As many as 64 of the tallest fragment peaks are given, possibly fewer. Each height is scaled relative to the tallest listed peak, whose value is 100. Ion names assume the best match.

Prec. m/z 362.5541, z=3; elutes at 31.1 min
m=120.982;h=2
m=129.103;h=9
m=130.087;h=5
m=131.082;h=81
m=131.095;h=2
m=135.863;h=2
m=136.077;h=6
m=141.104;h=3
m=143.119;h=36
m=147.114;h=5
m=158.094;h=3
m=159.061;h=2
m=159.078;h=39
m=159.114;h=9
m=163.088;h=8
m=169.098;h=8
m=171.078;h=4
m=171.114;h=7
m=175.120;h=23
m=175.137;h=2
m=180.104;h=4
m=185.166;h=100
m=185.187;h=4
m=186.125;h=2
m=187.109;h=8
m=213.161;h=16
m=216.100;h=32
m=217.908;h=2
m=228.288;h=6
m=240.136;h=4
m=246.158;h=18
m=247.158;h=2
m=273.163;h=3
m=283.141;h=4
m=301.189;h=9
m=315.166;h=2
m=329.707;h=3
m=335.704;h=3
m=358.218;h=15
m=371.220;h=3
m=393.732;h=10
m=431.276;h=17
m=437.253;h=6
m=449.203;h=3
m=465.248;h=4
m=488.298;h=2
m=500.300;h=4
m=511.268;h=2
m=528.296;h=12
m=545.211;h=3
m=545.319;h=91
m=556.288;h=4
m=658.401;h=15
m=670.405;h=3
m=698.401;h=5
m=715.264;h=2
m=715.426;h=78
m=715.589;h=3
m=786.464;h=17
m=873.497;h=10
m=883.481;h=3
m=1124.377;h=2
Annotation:
175.120 → y1 +R
246.158 → y2 +A
431.276 → y3 +K[+57.0215]
545.319 → y4 +N
273.163 → y4++
658.401 → y5 +I
329.707 → y5++
715.426 → y6 +G
358.218 → y6++
786.464 → y7 +A
393.732 → y7++
873.497 → y8 +S
437.253 → y8++
213.161 → b2 +LV
158.094 → y1-NH3
528.296 → y4-NH3
698.401 → y6-NH3
185.166 → a2
131.082 → int. SA-CO
143.119 → int. GI-CO
159.078 → int. SA
159.114 → int. VS-CO
169.098 → int. VS-H2O
171.114 → int. GI
187.109 → int. VS
216.100 → int. SAG
315.166 → int. VSAG
Peptide candidates:
* LVSAGINK[+57.0215]AR - 90%
Formula: C46H84N16O14
Matched intensity: 84%
Cleavages seen: 8 of 9
Neutral mass: 1084.640 Da

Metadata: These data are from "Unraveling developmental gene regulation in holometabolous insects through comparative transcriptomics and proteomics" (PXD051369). The origin of the sample is Bombyx mori. The sample: material: whole animal; time: egg, freshly laid (white); stage: egg. Proteins were subjected to digestion with trypsin. Precursors were fragmented using HCD; instrument: Orbitrap Exploris 480.